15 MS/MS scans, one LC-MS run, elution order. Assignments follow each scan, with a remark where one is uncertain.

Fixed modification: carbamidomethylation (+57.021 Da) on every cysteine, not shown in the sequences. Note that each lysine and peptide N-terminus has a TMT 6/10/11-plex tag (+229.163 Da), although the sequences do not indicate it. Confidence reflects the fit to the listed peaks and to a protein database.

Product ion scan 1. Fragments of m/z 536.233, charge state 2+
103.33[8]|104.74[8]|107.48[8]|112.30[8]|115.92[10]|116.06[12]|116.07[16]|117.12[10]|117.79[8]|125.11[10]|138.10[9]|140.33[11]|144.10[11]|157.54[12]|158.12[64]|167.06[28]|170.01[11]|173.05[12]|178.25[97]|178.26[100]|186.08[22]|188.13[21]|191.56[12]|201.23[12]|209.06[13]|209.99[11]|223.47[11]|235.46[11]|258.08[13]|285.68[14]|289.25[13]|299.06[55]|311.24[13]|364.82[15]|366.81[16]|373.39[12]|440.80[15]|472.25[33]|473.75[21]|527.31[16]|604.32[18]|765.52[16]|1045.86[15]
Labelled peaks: nothing assigned
Proposed sequence: unidentified

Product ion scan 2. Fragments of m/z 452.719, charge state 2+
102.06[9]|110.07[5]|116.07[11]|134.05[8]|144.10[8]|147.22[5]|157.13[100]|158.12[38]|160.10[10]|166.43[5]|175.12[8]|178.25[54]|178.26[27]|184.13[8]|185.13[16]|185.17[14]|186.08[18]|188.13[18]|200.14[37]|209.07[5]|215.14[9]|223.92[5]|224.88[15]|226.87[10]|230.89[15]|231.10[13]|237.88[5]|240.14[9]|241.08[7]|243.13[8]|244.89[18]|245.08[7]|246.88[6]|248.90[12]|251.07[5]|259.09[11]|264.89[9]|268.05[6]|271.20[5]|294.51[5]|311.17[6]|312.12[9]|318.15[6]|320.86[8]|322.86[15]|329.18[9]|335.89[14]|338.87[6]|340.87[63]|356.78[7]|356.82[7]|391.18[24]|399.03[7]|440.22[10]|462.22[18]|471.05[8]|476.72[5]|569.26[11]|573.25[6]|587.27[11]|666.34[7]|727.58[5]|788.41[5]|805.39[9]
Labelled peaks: nothing assigned
Proposed sequence: unassigned

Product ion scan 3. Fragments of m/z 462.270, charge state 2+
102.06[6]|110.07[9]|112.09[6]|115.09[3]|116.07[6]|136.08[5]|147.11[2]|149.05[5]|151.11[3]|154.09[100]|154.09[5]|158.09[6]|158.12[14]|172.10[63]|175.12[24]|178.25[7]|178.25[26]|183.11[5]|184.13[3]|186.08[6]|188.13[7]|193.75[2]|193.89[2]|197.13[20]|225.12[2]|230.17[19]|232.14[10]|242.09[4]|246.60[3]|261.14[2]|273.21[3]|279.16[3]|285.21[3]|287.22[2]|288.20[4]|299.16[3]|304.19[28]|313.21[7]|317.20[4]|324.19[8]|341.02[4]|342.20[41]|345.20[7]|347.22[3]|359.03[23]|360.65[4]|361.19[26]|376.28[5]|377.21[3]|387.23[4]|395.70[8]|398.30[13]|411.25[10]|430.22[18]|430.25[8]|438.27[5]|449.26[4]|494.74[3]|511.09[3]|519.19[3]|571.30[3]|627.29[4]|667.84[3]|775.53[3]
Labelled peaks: nothing assigned
Proposed sequence: unidentified

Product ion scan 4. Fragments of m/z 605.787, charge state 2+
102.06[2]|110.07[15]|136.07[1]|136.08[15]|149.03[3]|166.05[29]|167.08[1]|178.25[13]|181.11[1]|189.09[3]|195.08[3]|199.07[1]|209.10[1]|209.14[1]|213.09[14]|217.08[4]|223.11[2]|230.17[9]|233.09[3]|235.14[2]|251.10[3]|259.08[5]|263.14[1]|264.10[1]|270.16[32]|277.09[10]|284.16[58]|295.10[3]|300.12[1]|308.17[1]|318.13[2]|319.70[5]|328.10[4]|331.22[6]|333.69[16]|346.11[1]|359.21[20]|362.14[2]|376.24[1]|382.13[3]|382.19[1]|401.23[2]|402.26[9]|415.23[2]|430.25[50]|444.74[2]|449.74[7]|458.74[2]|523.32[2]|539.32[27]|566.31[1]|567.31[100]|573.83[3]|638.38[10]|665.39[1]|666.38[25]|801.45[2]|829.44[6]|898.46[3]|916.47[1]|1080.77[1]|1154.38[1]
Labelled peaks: nothing assigned
Proposed sequence: unidentified

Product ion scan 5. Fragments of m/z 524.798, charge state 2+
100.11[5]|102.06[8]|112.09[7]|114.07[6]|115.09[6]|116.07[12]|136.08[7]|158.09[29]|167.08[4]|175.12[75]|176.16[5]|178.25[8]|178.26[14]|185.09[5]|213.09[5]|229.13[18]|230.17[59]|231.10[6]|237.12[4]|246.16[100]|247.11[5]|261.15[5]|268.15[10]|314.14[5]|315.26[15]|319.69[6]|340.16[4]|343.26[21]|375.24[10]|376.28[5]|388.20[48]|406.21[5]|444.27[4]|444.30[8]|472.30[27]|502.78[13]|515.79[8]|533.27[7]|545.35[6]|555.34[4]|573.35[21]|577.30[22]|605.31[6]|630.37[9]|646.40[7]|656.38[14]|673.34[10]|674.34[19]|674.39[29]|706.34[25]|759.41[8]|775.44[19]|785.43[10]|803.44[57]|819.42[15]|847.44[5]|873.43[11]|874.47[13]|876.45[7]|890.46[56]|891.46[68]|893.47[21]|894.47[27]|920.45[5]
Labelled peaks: nothing assigned
Proposed sequence: unknown

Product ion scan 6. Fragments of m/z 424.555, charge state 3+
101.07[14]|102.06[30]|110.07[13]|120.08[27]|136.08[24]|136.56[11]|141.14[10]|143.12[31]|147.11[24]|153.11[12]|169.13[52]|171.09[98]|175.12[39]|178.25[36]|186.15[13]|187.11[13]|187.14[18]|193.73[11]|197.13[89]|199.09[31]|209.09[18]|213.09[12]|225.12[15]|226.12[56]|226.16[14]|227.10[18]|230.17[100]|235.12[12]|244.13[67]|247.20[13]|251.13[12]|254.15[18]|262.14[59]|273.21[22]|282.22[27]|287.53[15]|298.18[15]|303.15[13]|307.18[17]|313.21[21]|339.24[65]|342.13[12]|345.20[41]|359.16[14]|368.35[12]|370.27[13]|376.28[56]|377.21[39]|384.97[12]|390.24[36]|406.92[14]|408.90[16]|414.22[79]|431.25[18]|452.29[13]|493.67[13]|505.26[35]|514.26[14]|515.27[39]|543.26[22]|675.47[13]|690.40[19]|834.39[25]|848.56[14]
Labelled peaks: nothing assigned
Proposed sequence: no peptide assigned

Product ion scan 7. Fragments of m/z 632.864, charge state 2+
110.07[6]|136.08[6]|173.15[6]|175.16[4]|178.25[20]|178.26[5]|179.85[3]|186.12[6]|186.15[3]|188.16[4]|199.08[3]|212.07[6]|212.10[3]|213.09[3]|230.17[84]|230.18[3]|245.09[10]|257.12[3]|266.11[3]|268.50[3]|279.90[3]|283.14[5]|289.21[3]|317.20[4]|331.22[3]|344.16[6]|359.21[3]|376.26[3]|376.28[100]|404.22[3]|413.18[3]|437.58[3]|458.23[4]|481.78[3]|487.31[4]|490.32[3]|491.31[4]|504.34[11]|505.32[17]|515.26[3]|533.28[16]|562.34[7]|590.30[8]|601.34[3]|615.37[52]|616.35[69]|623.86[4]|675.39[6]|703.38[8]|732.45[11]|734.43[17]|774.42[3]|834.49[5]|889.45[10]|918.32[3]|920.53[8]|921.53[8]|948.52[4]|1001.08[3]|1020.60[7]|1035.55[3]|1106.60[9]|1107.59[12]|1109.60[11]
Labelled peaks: nothing assigned
Proposed sequence: not identified

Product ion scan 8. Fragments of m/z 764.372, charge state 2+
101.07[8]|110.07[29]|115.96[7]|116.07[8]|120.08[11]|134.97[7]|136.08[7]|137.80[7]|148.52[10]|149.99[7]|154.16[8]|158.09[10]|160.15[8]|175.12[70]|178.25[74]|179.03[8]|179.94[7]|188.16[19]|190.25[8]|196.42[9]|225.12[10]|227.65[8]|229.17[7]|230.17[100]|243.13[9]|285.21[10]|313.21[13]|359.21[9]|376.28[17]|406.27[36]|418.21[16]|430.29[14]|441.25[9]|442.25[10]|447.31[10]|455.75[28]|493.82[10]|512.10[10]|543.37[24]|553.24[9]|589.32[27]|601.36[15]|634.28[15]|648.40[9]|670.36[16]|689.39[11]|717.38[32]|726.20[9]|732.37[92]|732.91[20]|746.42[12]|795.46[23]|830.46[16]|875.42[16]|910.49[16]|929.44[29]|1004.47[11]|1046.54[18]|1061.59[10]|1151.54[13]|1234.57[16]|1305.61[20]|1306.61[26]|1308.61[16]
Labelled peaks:
y(1) 175.12
y(3) 418.21
y(5) 634.28
y(7) 875.42
y(8) 1004.47
y(9) 1151.54
y(1)-NH3 158.09
b(3)-CH4SO 589.32
b(4)-CH4SO 717.38
b(5)-CH4SO 830.46
b(7)-CH4SO 1046.54
p-CH4SO++ 732.37
immonium Q 101.07
immonium F 120.08
whole tag 230.17
Proposed sequence: M[Oxidation]FEQLSEQDR (prob. 90%)

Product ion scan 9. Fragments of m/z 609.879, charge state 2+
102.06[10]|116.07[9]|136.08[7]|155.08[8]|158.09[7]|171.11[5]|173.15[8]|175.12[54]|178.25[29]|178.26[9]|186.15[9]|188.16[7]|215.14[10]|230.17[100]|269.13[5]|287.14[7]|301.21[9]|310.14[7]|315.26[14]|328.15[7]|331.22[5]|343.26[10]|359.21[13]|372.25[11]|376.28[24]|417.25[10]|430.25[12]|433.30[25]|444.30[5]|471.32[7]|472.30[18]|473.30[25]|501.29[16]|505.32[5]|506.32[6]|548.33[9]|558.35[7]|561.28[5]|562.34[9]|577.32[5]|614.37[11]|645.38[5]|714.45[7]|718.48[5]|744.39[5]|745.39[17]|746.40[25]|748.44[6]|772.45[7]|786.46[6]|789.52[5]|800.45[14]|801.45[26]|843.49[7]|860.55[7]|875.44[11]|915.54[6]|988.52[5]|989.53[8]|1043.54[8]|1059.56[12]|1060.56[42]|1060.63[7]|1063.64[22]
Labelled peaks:
y(1) 376.28
y(2) 433.30
y(5) 748.44
b(1) 343.26
b(2) 471.32
b(3) 558.35
b(5) 786.46
b(6) 843.49
a(1) 315.26
whole tag 230.17
Proposed sequence: IQSDLGK (prob. 20%); else QILSDGK (prob. 15%); else TLVNEGK (prob. 10%); else something else (prob. 55%)

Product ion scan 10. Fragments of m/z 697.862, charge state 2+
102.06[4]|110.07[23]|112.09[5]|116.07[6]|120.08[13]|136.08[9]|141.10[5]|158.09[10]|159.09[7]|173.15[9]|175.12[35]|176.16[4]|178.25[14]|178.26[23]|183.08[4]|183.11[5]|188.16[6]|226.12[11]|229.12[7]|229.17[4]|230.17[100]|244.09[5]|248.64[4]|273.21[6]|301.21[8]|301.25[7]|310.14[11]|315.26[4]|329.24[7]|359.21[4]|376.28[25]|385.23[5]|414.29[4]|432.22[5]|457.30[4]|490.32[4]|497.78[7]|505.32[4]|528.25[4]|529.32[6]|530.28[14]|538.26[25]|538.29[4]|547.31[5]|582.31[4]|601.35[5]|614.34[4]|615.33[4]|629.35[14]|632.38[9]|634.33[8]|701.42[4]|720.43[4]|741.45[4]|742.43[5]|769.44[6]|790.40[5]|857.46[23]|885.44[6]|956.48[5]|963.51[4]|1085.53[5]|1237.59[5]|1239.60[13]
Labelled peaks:
y(1) 175.12
y(4) 538.26
b(3) 530.28
b(4) 629.35
b(5) 742.43
b(6) 857.46
y(1)-NH3 158.09
a(4) 601.35
immonium E 102.06
immonium R-NH3 112.09
immonium F 120.08
whole tag 230.17
Proposed sequence: GENVLDFSER (prob. 70%); else something else (prob. 30%)

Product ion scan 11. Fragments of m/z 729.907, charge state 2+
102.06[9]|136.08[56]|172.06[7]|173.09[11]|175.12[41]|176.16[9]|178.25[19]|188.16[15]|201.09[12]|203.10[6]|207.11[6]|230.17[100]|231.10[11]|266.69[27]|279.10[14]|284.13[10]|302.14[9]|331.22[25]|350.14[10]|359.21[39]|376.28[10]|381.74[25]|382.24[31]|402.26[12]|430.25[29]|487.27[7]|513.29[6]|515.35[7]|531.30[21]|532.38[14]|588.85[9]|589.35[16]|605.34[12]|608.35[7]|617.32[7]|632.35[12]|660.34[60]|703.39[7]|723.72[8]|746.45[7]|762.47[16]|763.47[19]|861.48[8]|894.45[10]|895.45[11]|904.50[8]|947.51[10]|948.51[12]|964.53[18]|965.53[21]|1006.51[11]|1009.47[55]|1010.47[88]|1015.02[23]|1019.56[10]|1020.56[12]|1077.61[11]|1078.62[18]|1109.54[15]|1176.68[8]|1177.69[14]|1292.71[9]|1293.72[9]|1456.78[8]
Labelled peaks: nothing assigned
Proposed sequence: none found

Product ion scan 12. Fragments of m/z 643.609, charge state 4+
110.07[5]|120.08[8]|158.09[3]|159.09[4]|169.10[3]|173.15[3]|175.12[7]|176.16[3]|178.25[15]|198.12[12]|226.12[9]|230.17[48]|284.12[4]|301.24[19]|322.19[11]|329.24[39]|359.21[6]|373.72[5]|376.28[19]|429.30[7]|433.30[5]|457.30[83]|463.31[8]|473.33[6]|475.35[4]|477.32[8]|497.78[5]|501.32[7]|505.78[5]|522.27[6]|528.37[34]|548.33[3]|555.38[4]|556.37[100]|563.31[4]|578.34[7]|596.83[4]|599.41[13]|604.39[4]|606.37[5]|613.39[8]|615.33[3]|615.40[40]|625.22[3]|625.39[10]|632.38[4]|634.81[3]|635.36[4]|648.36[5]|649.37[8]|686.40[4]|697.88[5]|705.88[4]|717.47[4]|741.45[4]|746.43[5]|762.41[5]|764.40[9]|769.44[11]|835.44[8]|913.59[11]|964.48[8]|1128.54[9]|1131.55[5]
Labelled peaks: nothing assigned
Proposed sequence: no peptide assigned

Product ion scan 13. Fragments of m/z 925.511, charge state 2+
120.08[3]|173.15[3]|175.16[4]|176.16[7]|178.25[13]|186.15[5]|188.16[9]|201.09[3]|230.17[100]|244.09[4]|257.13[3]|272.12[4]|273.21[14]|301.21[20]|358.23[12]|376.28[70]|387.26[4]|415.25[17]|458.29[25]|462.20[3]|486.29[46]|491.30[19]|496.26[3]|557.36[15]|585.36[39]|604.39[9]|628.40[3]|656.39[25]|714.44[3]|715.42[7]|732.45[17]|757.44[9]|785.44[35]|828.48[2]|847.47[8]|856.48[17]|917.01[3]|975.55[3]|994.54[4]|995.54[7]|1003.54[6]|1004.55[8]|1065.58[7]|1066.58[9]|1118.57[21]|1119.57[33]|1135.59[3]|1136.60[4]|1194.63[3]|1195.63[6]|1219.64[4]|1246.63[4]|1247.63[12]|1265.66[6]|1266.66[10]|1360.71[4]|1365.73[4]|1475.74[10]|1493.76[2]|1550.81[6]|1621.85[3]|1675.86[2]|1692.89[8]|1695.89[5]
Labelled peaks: nothing assigned
Proposed sequence: unassigned

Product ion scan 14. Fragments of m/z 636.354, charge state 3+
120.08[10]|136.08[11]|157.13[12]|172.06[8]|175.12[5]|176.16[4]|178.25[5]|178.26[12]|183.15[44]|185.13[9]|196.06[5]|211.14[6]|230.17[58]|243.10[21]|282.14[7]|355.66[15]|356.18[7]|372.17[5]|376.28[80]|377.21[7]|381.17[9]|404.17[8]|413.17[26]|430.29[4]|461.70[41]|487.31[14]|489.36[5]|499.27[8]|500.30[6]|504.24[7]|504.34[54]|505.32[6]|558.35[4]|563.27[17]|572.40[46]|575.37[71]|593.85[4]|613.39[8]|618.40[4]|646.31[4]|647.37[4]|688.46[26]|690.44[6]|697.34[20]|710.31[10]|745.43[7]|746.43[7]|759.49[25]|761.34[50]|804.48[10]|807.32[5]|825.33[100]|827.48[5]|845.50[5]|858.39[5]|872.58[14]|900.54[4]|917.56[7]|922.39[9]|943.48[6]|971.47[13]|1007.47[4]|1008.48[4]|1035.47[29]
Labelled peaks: nothing assigned
Proposed sequence: unidentified

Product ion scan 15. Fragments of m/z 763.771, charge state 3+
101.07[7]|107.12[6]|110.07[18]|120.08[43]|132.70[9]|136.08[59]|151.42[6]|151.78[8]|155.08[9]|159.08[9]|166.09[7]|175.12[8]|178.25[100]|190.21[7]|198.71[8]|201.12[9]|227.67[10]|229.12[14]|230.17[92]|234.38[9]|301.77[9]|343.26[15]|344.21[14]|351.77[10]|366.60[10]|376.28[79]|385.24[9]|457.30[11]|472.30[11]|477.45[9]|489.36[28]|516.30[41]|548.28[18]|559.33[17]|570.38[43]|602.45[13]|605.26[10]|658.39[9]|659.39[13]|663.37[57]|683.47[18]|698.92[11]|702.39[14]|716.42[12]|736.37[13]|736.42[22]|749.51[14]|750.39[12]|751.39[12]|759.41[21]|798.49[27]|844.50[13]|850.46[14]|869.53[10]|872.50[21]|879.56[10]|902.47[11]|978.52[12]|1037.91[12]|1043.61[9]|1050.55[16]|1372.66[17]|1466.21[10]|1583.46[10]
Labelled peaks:
y(1) 376.28
y(2) 489.36
y(3) 602.45
y(4) 749.51
b(1) 344.21
b(2) 457.30
b(3) 570.38
b(4) 683.47
b(5) 798.49
b(6) 869.53
y(8)-H2O++ 559.33
immonium F 120.08
whole tag 230.17
Proposed sequence: NILIDAGNNADAEFLIK (prob. 99%)

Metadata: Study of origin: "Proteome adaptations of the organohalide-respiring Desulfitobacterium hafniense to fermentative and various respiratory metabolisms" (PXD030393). Sample from Desulfitobacterium hafniense DCB-2. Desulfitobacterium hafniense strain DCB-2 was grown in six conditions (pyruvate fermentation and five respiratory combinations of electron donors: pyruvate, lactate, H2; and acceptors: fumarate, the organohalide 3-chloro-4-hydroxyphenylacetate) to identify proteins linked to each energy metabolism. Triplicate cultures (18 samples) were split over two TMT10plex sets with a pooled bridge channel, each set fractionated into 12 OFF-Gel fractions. Cell pellets sonicated, SDS-solubilised, FASP digestion with Lys-C/trypsin, TMT10plex labelling, pooled, OFF-Gel fractionation into 12 fractions; nano RP C18 LC on Orbitrap Fusion Lumos, top-speed DDA with HCD. Sample conditions: strain: DCB-2; material: cells; extract: OFF-Gel peptide fraction; fraction: 01. Peptides were produced with trypsin as the protease. Spectra from Orbitrap Fusion Lumos, fragmentation method HCD.